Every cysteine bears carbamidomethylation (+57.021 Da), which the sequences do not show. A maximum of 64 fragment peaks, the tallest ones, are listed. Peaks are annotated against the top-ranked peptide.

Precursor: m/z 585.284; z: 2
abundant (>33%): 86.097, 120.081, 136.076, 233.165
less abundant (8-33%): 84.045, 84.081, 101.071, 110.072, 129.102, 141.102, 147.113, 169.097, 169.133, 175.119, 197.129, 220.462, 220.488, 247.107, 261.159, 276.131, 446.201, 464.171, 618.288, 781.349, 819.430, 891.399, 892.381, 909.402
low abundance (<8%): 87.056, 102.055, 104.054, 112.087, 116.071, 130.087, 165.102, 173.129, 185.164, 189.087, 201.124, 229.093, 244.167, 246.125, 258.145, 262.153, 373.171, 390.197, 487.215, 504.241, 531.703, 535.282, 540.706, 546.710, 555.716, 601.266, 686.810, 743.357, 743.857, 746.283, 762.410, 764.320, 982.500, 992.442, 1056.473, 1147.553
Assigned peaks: 147.113 = y1 +K, 390.197 = y3 +NE, 504.241 = y4 +N, 618.288 = y5 +N, 781.349 = y6 +Y, 909.402 = y7 +Q, 1056.473 = y8 +F, 261.159 = b2 +LF, 129.102 = y1-H2O, 130.087 = y1-NH3, 258.145 = y2-H2O, 373.171 = y3-NH3, 487.215 = y4-NH3, 601.266 = y5-NH3, 764.320 = y6-NH3, 891.399 = y7-H2O, 892.381 = y7-NH3, 446.201 = y7-H2O^2, 233.165 = a2, 229.093 = int(NN), 84.045 = imm(E-H2O), 84.081 = imm(K-NH3), 86.097 = imm(L/I), 87.056 = imm(N), 101.071 = imm(Q), 102.055 = imm(E), 120.081 = imm(F), 136.076 = imm(Y)
Candidate: LFQYNNNEK (99%)
Mods: none | Molecular formula: C52H76N14O17 | Monoisotopic mass: 1168.5513 Da | Share of listed intensity explained: 68% | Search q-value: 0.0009 | Protein: Clustered-asparagine-rich protein (PF3D7_1236100, Q8I562) | Residues: 343-351 | Taxon: Plasmodium falciparum | Residues whose order the peaks leave open: N7-E8

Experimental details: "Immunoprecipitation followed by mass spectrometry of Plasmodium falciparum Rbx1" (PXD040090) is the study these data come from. Species of origin: Plasmodium falciparum 3D7. Recorded for this sample: genotype: episomal PfRbx1-myc expression; treatment: Myc-Trap immunoprecipitation; extract: anti-Myc immunoprecipitate eluate. Digestion was done with trypsin. MS instrument: Q Exactive HF | fragmentation: HCD.